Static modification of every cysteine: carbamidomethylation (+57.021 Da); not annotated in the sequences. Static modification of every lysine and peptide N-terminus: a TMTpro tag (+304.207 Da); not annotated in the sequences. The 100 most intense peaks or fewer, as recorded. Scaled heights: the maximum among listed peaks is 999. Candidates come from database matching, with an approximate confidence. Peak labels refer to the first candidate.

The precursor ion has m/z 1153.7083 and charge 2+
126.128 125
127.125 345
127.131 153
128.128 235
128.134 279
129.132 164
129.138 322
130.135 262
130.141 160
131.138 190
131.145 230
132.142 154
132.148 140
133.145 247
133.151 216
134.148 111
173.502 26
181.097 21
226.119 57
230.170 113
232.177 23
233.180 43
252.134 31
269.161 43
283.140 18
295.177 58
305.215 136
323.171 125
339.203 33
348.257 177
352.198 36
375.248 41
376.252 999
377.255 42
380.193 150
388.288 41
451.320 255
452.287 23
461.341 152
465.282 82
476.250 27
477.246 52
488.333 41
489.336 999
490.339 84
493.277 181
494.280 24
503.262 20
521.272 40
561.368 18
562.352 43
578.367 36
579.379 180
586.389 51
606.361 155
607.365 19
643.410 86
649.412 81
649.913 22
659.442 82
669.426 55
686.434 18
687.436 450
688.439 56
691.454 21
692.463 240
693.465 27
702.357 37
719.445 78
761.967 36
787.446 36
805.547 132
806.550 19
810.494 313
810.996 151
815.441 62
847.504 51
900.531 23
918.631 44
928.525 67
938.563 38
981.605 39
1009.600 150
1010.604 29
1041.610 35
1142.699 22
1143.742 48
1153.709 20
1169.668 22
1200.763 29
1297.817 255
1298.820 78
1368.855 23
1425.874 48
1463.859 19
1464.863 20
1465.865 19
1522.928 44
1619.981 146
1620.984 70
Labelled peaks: reporter ion at 126.128, reporter ion at 127.125, reporter ion at 127.131, reporter ion at 128.128, reporter ion at 128.134, reporter ion at 129.132, reporter ion at 129.138, reporter ion at 130.135, reporter ion at 130.141, reporter ion at 131.138, reporter ion at 131.145, reporter ion at 132.142, reporter ion at 132.148, reporter ion at 133.145, reporter ion at 133.151, reporter ion at 134.148, internal PQ at 226.119, internal PPG at 252.134, internal GPQ at 283.140, whole tag at 305.215, internal PPGA at 323.171, internal PQI at 339.203, a1 at 348.257, b1 at 376.252, b1 13C at 377.255, internal PGPQ at 380.193, y1 at 451.320, internal PQII at 452.287, a2 at 461.341, internal PPGAPG at 477.246, b2 at 489.336, b2 13C at 490.339, internal PGPQI at 493.277, internal PGPQI 13C at 494.280, internal PTPPGA at 521.272, y2-H2O at 561.368, y2-NH3 at 562.352, y2 at 579.379, b3 at 586.389, internal PGPQII at 606.361, internal PGPQII 13C at 607.365, y9++ at 649.412, y9++ 13C at 649.913, a4 at 659.442, b4-H2O at 669.426, b4 at 687.436, b4 13C at 688.439, y3 at 692.463, y3 13C at 693.465, y12++ at 761.967, y4 at 805.547, y4 13C at 806.550, y13++ at 810.494, y13++ 13C at 810.996, y15-H2O++ at 900.531, y5 at 918.631, b7 at 938.563, a8 at 981.605, b8 at 1009.600, b8 13C at 1010.604, y7 at 1143.742, precursor++ at 1153.709, y8 at 1200.763, y9 at 1297.817, y9 13C at 1298.820, y10 at 1368.855, y11 at 1425.874, y12 at 1522.928, y13 at 1619.981, y13 13C at 1620.984
Leading candidate: ALPTPPGAPGPQIILQK 99%
Modifications: only the fixed ones; Formula: C95[13C]14H182N22[15N]4O27; Intensity explained: 89%; Species: Rattus norvegicus; Measured neutral mass: 2305.402 Da; Stretches of unproven order: P11-Q12

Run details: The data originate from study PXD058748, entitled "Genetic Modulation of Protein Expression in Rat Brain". The sample was taken from Rattus norvegicus. Proteins were subjected to digestion with trypsin. Fragmentation by HCD; spectra measured on Orbitrap Fusion.